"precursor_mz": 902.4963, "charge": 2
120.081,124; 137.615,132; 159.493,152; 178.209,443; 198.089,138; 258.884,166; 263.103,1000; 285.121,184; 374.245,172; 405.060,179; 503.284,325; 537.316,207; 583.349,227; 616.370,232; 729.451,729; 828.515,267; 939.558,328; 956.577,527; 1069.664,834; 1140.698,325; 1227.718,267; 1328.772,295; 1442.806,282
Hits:
1. FDVNTSAIQVLIEQVK - 0.99
Matched intensity: 76%; Cleavages seen: 12 of 15; Neutral mass: 1802.978 Da
Fragment matches: {"b2": 263.103, "y9": 1069.664, "y6": 729.451, "y8": 956.577, "y8-NH3": 939.558, "y4": 503.284, "y10": 1140.698, "y12": 1328.772, "y13": 1442.806, "y7": 828.515, "y11": 1227.718, "y5": 616.370, "y3": 374.245, "immonium F": 120.081}

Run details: The study covers Spodoptera frugiperda and Trichoplusia ni. The sample: strain: High Five; material: cells; extract: tryptic peptides, high pH reversed-phase prefractionated; method: MaxQuant Andromeda peak list, HCD FTMS. Digestion was done with trypsin. The peak lists were processed by MaxQuant, which moves fragments of known charge to their 1+ m/z.